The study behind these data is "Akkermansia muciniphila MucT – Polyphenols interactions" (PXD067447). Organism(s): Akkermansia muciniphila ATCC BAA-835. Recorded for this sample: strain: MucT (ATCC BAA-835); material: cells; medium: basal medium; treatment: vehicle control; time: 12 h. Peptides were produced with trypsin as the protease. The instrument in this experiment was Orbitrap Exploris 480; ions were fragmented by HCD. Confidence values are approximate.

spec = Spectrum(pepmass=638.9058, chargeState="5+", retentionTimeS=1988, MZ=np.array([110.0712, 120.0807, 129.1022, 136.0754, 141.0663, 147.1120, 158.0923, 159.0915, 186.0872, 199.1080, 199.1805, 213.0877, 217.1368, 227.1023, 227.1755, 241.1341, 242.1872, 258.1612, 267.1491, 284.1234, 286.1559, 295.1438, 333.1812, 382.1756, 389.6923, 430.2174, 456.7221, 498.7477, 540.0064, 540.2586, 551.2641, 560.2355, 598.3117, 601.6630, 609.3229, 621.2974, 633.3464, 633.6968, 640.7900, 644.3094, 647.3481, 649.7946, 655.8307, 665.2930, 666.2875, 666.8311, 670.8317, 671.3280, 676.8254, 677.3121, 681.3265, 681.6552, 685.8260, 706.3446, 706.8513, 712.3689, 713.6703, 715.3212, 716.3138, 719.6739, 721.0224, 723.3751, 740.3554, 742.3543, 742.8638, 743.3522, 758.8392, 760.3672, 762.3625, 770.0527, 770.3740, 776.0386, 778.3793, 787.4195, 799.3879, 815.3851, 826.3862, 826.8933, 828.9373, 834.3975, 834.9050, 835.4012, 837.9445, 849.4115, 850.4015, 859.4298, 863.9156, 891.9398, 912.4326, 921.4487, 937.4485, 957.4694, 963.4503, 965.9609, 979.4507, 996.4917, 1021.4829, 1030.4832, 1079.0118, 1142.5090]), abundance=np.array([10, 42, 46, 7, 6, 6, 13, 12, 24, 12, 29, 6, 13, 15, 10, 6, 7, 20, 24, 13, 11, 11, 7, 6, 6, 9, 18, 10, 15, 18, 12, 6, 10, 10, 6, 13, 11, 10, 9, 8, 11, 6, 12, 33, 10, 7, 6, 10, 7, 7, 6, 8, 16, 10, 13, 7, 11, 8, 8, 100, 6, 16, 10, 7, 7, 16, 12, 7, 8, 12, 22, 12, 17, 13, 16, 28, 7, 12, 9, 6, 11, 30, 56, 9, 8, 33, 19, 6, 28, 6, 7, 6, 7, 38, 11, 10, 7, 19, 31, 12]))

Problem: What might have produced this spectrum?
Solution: FFSPDALANAPEGFEC(pam)LDAKHPDWKGEK
Conf.: 90%

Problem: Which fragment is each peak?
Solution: 147.1120 y1 | 333.1812 y3 | 647.3481 y5 | 859.4298 y7 | 430.2174 y7++ | 996.4917 y8 | 498.7477 y8++ | 598.3117 y10++ | 655.8307 y11++ | 712.3689 y12++ | 799.3879 y13++ | 863.9156 y14++ | 937.4485 y15++ | 965.9609 y16++ | 644.3094 y16+++ | 1030.4832 y17++ | 1079.0118 y18++ | 719.6739 y18+++ | 743.3522 y19+++ | 295.1438 b2 | 382.1756 b3 | 665.2930 b6 | 778.3793 b7 | 849.4115 b8 | 963.4503 b9 | 129.1022 y1-H2O | 979.4507 y8-NH3 | 1021.4829 y17-H2O++ | 760.3672 b7-H2O | 267.1491 a2 | 284.1234 internal-PDA | 560.2355 internal-PEGFE | 110.0712 imm. H | 120.0807 imm. F | 159.0915 imm. W

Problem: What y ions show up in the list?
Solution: y1, y3, y5, y7, y8, y10, y11, y12, y13, y14, y15, y16, y17, y18 and y19.

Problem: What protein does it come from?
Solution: Pyruvate flavodoxin/ferredoxin oxidoreductase domain protein (Amuc_0799, B2UQ98), residues 721 to 748.

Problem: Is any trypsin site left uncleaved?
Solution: The number of missed sites is 2: after K20 and K25.